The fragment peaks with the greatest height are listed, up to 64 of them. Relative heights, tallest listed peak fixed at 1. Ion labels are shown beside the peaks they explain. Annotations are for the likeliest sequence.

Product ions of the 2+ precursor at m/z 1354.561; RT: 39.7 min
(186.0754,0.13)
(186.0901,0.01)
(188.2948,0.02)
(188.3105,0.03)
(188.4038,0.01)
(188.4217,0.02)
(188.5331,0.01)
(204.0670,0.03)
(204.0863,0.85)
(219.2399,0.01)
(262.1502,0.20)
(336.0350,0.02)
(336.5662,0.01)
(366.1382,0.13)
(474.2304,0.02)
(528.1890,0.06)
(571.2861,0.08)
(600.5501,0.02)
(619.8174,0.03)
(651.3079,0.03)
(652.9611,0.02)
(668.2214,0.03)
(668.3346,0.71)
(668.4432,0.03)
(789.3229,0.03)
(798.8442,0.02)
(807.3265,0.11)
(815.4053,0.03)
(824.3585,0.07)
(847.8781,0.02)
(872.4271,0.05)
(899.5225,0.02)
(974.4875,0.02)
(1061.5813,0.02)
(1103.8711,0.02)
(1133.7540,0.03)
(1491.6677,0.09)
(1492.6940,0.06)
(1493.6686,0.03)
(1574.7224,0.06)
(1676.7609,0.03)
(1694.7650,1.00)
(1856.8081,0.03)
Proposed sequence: unidentified
Precursor neutral mass: 2707.107 Da

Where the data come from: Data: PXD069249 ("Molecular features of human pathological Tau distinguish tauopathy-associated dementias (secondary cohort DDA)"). Taxonomy: Homo sapiens. Protease used: trypsin. Instrument and fragmentation method: Q Exactive HF, HCD.